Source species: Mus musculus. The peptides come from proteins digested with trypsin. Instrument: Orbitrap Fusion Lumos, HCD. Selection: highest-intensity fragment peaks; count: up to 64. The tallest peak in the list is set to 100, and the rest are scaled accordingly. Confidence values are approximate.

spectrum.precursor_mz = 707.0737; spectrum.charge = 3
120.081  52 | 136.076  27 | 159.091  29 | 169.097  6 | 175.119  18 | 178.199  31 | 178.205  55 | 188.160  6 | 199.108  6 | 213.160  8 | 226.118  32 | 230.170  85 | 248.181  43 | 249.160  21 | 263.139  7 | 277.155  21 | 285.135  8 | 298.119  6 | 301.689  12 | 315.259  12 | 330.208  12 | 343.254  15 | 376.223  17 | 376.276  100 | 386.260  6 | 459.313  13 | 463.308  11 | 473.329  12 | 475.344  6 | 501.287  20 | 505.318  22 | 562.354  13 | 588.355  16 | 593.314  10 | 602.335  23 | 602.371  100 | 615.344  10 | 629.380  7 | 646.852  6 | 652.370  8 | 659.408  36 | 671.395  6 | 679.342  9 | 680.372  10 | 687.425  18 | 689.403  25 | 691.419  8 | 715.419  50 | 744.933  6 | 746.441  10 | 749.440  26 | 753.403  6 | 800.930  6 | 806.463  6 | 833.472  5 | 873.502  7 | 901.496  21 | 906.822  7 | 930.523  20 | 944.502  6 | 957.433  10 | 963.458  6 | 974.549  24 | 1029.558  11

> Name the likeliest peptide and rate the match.
1) IYVVLAQSISAPQFPEK(tmt)	99%

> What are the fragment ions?
imm F (120.081); imm Y (136.076); intact tag (230.170); a2 (249.160); b2 (277.155); y3 2+ (301.689); b3 (376.223); y1 (376.276); y2 (505.318); y3 (602.371); b6 (659.408); y4 (749.440); y6 (974.549)

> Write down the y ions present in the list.
y1, y2, y3, y4 and y6.

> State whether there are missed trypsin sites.
None were missed.